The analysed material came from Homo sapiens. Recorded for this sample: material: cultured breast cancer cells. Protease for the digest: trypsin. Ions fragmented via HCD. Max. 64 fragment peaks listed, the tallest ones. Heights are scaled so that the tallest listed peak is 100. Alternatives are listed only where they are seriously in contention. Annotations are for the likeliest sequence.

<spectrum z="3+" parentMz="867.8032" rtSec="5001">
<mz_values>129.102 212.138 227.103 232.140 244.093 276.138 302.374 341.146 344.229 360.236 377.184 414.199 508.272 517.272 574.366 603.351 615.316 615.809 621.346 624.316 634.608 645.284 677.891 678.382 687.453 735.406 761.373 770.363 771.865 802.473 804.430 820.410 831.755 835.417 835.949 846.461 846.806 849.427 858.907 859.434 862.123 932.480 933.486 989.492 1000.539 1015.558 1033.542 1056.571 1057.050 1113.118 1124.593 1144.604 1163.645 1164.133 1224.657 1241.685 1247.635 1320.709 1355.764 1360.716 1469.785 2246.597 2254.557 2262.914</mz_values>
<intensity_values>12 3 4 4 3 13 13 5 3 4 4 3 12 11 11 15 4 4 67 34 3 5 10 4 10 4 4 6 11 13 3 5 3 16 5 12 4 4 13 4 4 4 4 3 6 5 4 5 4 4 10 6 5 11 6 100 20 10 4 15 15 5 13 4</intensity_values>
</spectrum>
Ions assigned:
212.138 b2-CH4SO
227.103 int. PE
232.140 y2
244.093 int. EN
276.138 b2
341.146 int. PEN
344.229 y6 2+
360.236 y3
377.184 b3
508.272 b9-H2O 2+
517.272 b9 2+
574.366 y5
603.351 b5
615.316 b11-H2O 2+
615.809 b11-NH3 2+
621.346 y11 2+
624.316 b11 2+
677.891 y12 2+
687.453 y6
735.406 y13 2+
802.473 y7
804.430 b7
862.123 p-NH3 3+
932.480 b8
933.486 b8 M+1
1033.542 b9
1056.571 y19 2+
1113.118 y20 2+
1163.645 y21 2+
1224.657 y11-NH3
1241.685 y11
1247.635 b11
1360.716 b12
1469.785 y13
Shortlist:
- M[Oxidation]KTILSNQTVDIPENVDITLKGR (prob. 0.99)
Share of listed intensity explained: 67%
Source protein: Large ribosomal subunit protein uL6 (RPL9, P32969)
Location: 1-23
Protein's organism: Homo sapiens
Neutral mass: 2600.388 Da
Order not fixed by the main ion series: M1-K2, S6-N7, P13-V16, T19-L20, G22-R23